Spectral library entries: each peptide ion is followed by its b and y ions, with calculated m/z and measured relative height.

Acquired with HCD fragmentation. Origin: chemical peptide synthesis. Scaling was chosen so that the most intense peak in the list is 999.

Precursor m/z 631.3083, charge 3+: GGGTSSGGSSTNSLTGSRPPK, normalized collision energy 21
273.119	266	b4+
360.151	100	b5+
447.183	67	b6+
622.833	67	y12++
666.349	67	y13++
694.860	200	y14++
723.371	866	y15++
742.421	67	y7+
766.887	833	y16++
810.403	999	y17++
860.927	67	y18++
889.437	33	y19++

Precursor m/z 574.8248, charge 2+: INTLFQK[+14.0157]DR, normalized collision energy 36
175.119	849	y1+
228.134	579	b2+
290.146	70	y2+
329.182	360	b3+
354.195	80	y5++
410.737	120	y6++
432.257	80	y3+
461.261	430	y7++
518.283	619	y8++
560.315	300	y4+
707.383	999	y5+
820.468	470	y6+
921.515	669	y7+
974.531	130	b8+
1035.558	410	y8+

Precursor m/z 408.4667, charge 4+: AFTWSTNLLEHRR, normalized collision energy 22
175.119	60	y1+
219.113	290	b2+
234.643	60	y3++
275.168	20	y6+++
299.164	70	y4++
313.182	30	y7+++
320.160	60	b3+
355.706	430	y5++
412.248	579	y6++
437.902	20	y10+++
469.270	999	y7++
471.585	120	y11+++
519.794	330	y8++
520.607	20	y12+++
563.310	859	y9++
656.349	200	y10++
706.873	20	y11++
921.446	20	b8+

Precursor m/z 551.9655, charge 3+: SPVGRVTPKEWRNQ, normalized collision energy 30
147.076	214	y1+
185.092	357	b2+
349.203	214	b7++
417.220	71	y3+
461.777	143	b9++
479.249	500	y7++
526.298	357	b10++
603.300	642	y4+
685.868	642	y11++
697.399	571	b7+
732.342	785	y5+
735.402	999	y12++
754.410	71	b13++
783.929	214	y13++
860.437	143	y6+
957.490	214	y7+

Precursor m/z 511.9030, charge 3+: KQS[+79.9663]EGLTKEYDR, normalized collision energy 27
175.119	360	y1+
257.161	100	b2+
290.146	60	y2+
355.677	300	y5++
406.201	430	y6++
453.209	390	y3+
462.743	100	y7++
491.254	310	y8++
541.250	120	b9++
555.775	240	y9++
582.252	999	y4+
610.223	120	b5+
622.782	60	b10++
639.274	170	y10++
680.295	180	b11++
710.347	340	y5+
723.307	210	b6+
811.394	210	y6+
824.355	100	b7+